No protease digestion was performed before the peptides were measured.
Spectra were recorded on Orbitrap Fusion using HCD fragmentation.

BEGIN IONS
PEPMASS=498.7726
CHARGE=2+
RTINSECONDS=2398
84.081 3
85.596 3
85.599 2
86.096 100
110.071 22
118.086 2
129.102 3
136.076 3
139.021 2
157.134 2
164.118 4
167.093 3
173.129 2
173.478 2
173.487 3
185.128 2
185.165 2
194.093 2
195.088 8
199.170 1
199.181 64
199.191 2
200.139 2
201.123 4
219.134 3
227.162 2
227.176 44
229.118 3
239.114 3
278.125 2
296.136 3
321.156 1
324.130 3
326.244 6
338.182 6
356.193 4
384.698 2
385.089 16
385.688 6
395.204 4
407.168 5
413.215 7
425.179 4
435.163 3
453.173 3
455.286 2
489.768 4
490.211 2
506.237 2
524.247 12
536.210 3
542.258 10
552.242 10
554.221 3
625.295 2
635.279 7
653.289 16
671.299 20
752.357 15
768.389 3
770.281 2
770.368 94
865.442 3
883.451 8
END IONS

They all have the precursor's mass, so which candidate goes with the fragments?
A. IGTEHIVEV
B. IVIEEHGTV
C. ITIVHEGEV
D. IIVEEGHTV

D, which is IIVEEGHTV.

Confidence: almost certain, 99%
Interpreted peaks:
118.086,y1
219.134,y2
356.193,y3
413.215,y4
542.258,y5
671.299,y6
770.368,y7
385.688,y7++
883.451,y8
227.176,b2
326.244,b3
455.286,b4
201.123,y2-H2O
338.182,y3-H2O
395.204,y4-H2O
524.247,y5-H2O
653.289,y6-H2O
752.357,y7-H2O
865.442,y8-H2O
199.181,a2
489.768,prec-H2O++
167.093,internal GH-CO
195.088,internal GH
229.118,internal VE
239.114,internal HT
278.125,internal GHT-H2O
296.136,internal GHT
324.130,internal EGH
425.179,internal EGHT
453.173,internal EEGH
86.096,L/I immonium
110.071,H immonium